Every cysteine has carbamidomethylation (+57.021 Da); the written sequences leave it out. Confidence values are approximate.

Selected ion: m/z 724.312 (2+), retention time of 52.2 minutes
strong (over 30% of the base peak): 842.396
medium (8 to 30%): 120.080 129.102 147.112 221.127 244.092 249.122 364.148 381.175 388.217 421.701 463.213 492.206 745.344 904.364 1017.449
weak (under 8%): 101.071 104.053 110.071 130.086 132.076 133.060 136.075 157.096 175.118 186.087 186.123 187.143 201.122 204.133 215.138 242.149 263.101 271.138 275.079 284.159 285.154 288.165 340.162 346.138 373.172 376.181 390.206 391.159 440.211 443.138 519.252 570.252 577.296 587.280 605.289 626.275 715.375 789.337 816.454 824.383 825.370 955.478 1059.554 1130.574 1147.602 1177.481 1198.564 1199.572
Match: GVNCIDYYSGGDK [very strong, 98%]
Modified residues: only the fixed ones
Theoretical neutral mass: 1446.6085 Da
Cleavages seen: 9 of 12
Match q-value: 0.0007
Measured neutral mass: 1446.609 Da
Order taken from the database: G1-V2, G10-D12
Ion assignments:
a2 129.102
y1-NH3 130.086
imm Y 136.075
y1 147.112
b2 157.096
b3 271.138
y4 376.181
y5 463.213
y6 626.275
y7 789.337
y8 904.364
y9 1017.449
y10 1177.481

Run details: The sample material stems from Sparus aurata. Experimental condition: material: skin mucus; treatment: hypoxia. Digestion protease: trypsin. The experiment used Q Exactive as its mass spectrometer.